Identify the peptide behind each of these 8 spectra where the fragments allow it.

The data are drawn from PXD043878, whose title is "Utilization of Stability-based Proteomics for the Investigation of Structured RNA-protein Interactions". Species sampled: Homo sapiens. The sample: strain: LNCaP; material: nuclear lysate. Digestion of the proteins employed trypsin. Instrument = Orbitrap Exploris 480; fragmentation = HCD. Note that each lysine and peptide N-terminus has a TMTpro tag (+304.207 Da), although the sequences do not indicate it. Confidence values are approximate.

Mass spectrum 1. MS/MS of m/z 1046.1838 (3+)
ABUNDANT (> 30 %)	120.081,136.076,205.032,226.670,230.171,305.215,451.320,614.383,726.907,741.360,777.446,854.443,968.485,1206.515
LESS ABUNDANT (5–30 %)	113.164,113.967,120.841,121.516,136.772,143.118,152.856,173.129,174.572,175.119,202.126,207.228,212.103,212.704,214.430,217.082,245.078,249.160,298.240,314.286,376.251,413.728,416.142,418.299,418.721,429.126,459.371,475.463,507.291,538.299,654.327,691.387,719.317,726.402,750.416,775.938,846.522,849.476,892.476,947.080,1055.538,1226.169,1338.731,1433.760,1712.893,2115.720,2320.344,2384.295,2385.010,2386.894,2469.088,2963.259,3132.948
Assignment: AMM(ox)SINGDEDSAAALGLLYDYYK with an M+1 precursor
P(correct): 95%
Marked peaks:
| m/z | ion |
|---|---|
| 451.320 | y1+ |
| 614.383 | y2+ |
| 777.446 | y3+ |
| 892.476 | y4+ |
| 1055.538 | y5+ |
| 1338.731 | y8+ |
| 726.402 | y9++ |
| 376.251 | b1+ |
| 507.291 | b2+ |
| 654.327 | b3+ |
| 741.360 | b4+ |
| 854.443 | b5+ |
| 968.485 | b6+ |
| 416.142 | internal NGDE |
| 136.076 | imm(Y) |
| 305.215 | whole tag |
| 726.907 | y9++ 13C |

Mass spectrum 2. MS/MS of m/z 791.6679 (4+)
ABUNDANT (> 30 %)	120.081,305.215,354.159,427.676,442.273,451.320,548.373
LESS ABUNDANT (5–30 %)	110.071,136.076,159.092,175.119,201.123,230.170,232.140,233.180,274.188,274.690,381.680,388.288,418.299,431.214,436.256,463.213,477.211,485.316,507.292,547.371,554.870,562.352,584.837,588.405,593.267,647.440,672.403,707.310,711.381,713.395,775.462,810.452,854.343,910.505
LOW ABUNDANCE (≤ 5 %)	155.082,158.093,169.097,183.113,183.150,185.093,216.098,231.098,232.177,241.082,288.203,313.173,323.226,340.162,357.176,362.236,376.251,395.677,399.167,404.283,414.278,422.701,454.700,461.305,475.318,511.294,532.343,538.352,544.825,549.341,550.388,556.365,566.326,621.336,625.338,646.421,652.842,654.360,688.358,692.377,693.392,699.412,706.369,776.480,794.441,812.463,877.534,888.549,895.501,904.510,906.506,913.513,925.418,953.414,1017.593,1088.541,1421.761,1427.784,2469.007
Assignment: HC(triox)NM(ox)VLENVKEMWTEVPK
P(correct): 90%
Marked peaks:
| m/z | ion |
|---|---|
| 451.320 | y1+ |
| 548.373 | y2+ |
| 274.690 | y2++ |
| 647.440 | y3+ |
| 776.480 | y4+ |
| 877.534 | y5+ |
| 442.273 | b1+ |
| 593.267 | b2+ |
| 707.310 | b3+ |
| 354.159 | b3++ |
| 854.343 | b4+ |
| 427.676 | b4++ |
| 953.414 | b5+ |
| 477.211 | b5++ |
| 414.278 | a1+ |
| 925.418 | a5+ |
| 357.176 | internal LEN |
| 646.421 | internal NVK |
| 693.392 | internal KEM |
| 775.462 | internal ENVK |
| 110.071 | imm(H) |
| 159.092 | imm(W) |
| 305.215 | whole tag |

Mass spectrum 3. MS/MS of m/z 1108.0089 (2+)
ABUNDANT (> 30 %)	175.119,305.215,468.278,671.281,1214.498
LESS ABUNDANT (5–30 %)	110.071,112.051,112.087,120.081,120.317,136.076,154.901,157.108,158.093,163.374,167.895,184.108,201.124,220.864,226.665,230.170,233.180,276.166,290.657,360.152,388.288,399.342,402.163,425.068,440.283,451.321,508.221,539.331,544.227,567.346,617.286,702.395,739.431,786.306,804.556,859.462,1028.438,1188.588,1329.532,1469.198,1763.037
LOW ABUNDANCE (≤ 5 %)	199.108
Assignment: YVTAFN(deam)GELEDYMSDR
P(correct): 90%
Marked peaks:
| m/z | ion |
|---|---|
| 175.119 | y1+ |
| 508.221 | y4+ |
| 671.281 | y5+ |
| 786.306 | y6+ |
| 1028.438 | y8+ |
| 1214.498 | y10+ |
| 1329.532 | y11+ |
| 468.278 | b1+ |
| 567.346 | b2+ |
| 739.431 | b4+ |
| 157.108 | y1-H2O+ |
| 158.093 | y1-NH3+ |
| 360.152 | y3-NH3+ |
| 440.283 | a1+ |
| 201.124 | internal VT |
| 112.087 | imm(R-NH3) |
| 120.081 | imm(F) |
| 136.076 | imm(Y) |
| 305.215 | whole tag |

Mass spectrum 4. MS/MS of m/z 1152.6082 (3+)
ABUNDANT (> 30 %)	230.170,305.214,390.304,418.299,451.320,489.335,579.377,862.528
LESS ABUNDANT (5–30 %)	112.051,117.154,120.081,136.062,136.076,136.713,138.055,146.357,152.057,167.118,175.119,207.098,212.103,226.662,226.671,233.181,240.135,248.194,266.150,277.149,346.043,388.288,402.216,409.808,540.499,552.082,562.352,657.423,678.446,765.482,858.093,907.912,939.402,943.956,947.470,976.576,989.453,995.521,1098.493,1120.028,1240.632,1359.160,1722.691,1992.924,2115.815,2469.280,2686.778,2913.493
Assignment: LAPASNMTSQRPVSSTGIN(deam)FDNPSVQK
P(correct): 55%
Lower-ranked matches: LAPASNMTSQRPVSSTGINFDNPSVQK with an M+1 precursor [25%]; LAPASN(deam)MTSQRPVSSTGINFDNPSVQK [5%]; another sequence or form [15%]
Marked peaks for the first candidate:
| m/z | ion |
|---|---|
| 451.320 | y1+ |
| 579.377 | y2+ |
| 678.446 | y3+ |
| 765.482 | y4+ |
| 862.528 | y5+ |
| 976.576 | y6+ |
| 418.299 | b1+ |
| 489.335 | b2+ |
| 657.423 | b4+ |
| 995.521 | b17++ |
| 1240.632 | b21++ |
| 562.352 | y2-NH3+ |
| 390.304 | a1+ |
| 212.103 | internal NP |
| 240.135 | internal APA |
| 120.081 | imm(F) |
| 305.214 | whole tag |

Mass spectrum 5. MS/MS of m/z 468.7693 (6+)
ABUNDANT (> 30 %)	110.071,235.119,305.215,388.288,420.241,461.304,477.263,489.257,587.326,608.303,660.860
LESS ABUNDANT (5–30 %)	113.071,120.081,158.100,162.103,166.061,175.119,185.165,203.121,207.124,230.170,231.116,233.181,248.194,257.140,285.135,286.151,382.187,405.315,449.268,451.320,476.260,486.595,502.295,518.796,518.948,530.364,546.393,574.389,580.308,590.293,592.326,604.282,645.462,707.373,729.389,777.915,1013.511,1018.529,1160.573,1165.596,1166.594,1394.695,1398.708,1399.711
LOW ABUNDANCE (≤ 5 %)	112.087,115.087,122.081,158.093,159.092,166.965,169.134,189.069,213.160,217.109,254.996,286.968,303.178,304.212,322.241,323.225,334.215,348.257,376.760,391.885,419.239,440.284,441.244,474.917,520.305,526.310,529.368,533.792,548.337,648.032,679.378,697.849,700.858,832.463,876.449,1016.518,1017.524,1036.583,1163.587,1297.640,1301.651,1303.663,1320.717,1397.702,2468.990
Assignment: N(deam)GMVLKPHFHKDWQR with an M+1 precursor
P(correct): 90%
Marked peaks:
| m/z | ion |
|---|---|
| 175.119 | y1+ |
| 303.178 | y2+ |
| 489.257 | y3+ |
| 604.282 | y4+ |
| 1036.583 | y5+ |
| 518.796 | y5++ |
| 587.326 | y6++ |
| 391.885 | y6+++ |
| 1320.717 | y7+ |
| 660.860 | y7++ |
| 729.389 | y8++ |
| 486.595 | y8+++ |
| 777.915 | y9++ |
| 518.948 | y9+++ |
| 420.241 | b1+ |
| 477.263 | b2+ |
| 608.303 | b3+ |
| 707.373 | b4+ |
| 158.093 | y1-NH3+ |
| 286.151 | y2-NH3+ |
| 590.293 | b3-H2O+ |
| 449.268 | a2+ |
| 580.308 | a3+ |
| 679.378 | a4+ |
| 185.165 | internal VL-CO |
| 189.069 | internal GM |
| 203.121 | internal MV-CO |
| 207.124 | internal PH-CO |
| 213.160 | internal VL |
| 231.116 | internal MV |
| 235.119 | internal PH |
| 257.140 | internal HF-CO |
| 285.135 | internal HF |
| 382.187 | internal PHF |
| 530.364 | internal KP |
| 546.393 | internal LK |
| 548.337 | internal KD |
| 645.462 | internal VLK |
| 832.463 | internal FHKD |
| 110.071 | imm(H) |
| 112.087 | imm(R-NH3) |
| 120.081 | imm(F) |
| 159.092 | imm(W) |
| 305.215 | whole tag |

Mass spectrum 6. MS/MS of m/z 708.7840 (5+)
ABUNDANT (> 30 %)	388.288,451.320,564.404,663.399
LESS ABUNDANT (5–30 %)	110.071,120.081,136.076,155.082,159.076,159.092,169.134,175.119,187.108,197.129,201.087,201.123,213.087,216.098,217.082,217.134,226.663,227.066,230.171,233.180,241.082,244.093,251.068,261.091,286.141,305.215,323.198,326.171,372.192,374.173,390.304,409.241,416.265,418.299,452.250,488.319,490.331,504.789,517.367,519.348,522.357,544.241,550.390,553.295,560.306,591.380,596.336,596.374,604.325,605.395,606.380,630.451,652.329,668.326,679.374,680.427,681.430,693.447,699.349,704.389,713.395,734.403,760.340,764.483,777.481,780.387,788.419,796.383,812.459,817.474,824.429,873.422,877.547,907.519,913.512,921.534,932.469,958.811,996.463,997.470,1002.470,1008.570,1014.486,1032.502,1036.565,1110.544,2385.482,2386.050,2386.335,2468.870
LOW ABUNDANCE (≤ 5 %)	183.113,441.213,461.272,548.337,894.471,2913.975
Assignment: ITSGPFEPDLYKSEMEVQDAELK with an M+1 precursor
P(correct): 85%
Lower-ranked matches: ITSGPFEPDLYKSEMEVQ(deam)DAELK [5%]
Marked peaks for the first candidate:
| m/z | ion |
|---|---|
| 451.320 | y1+ |
| 564.404 | y2+ |
| 693.447 | y3+ |
| 764.483 | y4+ |
| 418.299 | b1+ |
| 519.348 | b2+ |
| 606.380 | b3+ |
| 663.399 | b4+ |
| 907.519 | b6+ |
| 1036.565 | b7+ |
| 390.304 | a1+ |
| 1008.570 | a7+ |
| 326.171 | internal PDL |
| 374.173 | internal PFE |
| 921.534 | internal PDLYK |
| 120.081 | imm(F) |
| 136.076 | imm(Y) |
| 305.215 | whole tag |

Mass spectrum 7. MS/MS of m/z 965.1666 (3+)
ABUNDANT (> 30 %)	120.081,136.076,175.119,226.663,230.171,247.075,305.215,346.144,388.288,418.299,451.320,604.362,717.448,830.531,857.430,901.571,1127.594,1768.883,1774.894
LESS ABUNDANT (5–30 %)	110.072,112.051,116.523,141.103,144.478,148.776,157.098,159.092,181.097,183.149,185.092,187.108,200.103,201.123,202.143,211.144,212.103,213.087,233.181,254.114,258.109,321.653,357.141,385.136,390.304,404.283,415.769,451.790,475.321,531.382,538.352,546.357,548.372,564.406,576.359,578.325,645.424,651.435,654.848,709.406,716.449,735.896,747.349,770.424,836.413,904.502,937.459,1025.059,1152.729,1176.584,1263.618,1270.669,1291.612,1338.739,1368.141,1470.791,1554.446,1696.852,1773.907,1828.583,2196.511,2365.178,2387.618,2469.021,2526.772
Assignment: AVEILAQEMM(ox)TDLPSSFEEK with an M+1 precursor
P(correct): 45%
Lower-ranked matches: AVEILAQEM(ox)MTDLPSSFEEK with an M+1 precursor [45%]
Marked peaks for the first candidate:
| m/z | ion |
|---|---|
| 451.320 | y1+ |
| 709.406 | y3+ |
| 1127.594 | y7+ |
| 475.321 | b2+ |
| 604.362 | b3+ |
| 717.448 | b4+ |
| 830.531 | b5+ |
| 901.571 | b6+ |
| 120.081 | imm(F) |
| 305.215 | whole tag |

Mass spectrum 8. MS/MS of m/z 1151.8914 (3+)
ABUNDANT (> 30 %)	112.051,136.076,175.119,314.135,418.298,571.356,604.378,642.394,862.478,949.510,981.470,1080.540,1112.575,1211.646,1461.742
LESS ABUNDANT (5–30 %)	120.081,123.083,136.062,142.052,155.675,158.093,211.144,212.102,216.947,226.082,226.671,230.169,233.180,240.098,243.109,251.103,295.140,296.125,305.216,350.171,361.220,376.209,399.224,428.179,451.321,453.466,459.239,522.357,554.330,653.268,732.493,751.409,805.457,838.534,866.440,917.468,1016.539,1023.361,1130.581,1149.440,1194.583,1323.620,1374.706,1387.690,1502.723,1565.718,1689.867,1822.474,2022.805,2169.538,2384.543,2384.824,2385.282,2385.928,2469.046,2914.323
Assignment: LWM(ox)DDVNEQNPTDISYVYSGYAPLSVR with an M+1 precursor
P(correct): 98%
Marked peaks:
| m/z | ion |
|---|---|
| 175.119 | y1+ |
| 361.220 | y3+ |
| 571.356 | y5+ |
| 642.394 | y6+ |
| 805.457 | y7+ |
| 862.478 | y8+ |
| 949.510 | y9+ |
| 1112.575 | y10+ |
| 1211.646 | y11+ |
| 1374.706 | y12+ |
| 1461.742 | y13+ |
| 418.298 | b1+ |
| 604.378 | b2+ |
| 751.409 | b3+ |
| 866.440 | b4+ |
| 981.470 | b5+ |
| 1080.540 | b6+ |
| 1194.583 | b7+ |
| 1323.620 | b8+ |
| 1565.718 | b10+ |
| 158.093 | y1-NH3+ |
| 554.330 | y5-NH3+ |
| 917.468 | b5-CH4SO+ |
| 1016.539 | b6-CH4SO+ |
| 1130.581 | b7-CH4SO+ |
| 1387.690 | b9-CH4SO+ |
| 211.144 | internal PL |
| 212.102 | internal NP |
| 243.109 | internal QN |
| 251.103 | internal SY |
| 296.125 | internal PTD-H2O |
| 314.135 | internal PTD |
| 350.171 | internal SYV |
| 428.179 | internal NPTD |
| 136.076 | imm(Y) |
| 305.216 | whole tag |